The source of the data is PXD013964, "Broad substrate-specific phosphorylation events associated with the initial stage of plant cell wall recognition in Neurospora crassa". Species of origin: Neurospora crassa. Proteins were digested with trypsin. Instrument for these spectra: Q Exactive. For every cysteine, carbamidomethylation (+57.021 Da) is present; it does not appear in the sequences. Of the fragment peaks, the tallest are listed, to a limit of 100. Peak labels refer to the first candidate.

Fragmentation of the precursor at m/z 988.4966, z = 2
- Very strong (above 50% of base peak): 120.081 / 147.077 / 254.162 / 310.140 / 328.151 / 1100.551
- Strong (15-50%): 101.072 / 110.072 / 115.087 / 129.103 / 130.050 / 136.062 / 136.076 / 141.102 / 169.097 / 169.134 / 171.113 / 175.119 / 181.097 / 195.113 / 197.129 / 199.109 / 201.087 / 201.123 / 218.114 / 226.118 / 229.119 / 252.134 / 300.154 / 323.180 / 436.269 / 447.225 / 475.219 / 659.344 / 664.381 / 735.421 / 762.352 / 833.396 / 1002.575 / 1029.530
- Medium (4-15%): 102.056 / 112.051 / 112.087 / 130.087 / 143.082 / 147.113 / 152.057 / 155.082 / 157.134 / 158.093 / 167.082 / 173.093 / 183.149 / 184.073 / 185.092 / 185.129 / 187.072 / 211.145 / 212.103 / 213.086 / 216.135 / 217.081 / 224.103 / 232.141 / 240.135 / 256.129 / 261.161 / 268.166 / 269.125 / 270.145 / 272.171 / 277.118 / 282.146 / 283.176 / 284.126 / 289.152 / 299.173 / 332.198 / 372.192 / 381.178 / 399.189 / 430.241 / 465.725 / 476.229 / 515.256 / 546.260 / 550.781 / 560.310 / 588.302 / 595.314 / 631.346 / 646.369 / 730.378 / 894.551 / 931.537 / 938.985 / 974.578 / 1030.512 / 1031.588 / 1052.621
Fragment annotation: 147.077 is y1, 218.114 is y2, 289.152 is y3, 254.162 is b2, 762.352 is b6, 833.396 is b7, 515.256 is b9²⁺, 1100.551 is b10, 550.781 is b10²⁺, 130.050 is y1-NH3, 201.087 is y2-NH3, 323.180 is b3-H3PO4, 436.269 is b4-H3PO4, 664.381 is b6-H3PO4, 735.421 is b7-H3PO4, 931.537 is b9-H3PO4, 1002.575 is b10-H3PO4, 252.134 is internal-APT-H2O, 268.166 is internal-APV, 270.145 is internal-APT, 284.126 is internal-DAP, 300.154 is internal-LDA, 310.140 is internal-PTE-H2O, 328.151 is internal-PTE, 332.198 is internal-FLA, 399.189 is internal-APTE, 475.219 is internal-PTEF, 588.302 is internal-PTEFL, 595.314 is internal-PVAPTE, 659.344 is internal-PTEFLA, 101.072 is Q immonium, 102.056 is E immonium, 112.087 is R-NH3 immonium, 120.081 is F immonium
Match: RPS[+79.9663]ILDAPVAPTEFLAAQ (confident)
Monoisotopic mass: 1974.9816 Da; Backbone bonds with an ion: 8 of 17; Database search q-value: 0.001; From protein: Serine/threonine-protein kinase TOR (NCU05608, Q7S6V7); Organism: Neurospora crassa; Order not fixed by the main ion series: R1-P2, S3-D6, P8-V9, P11-L15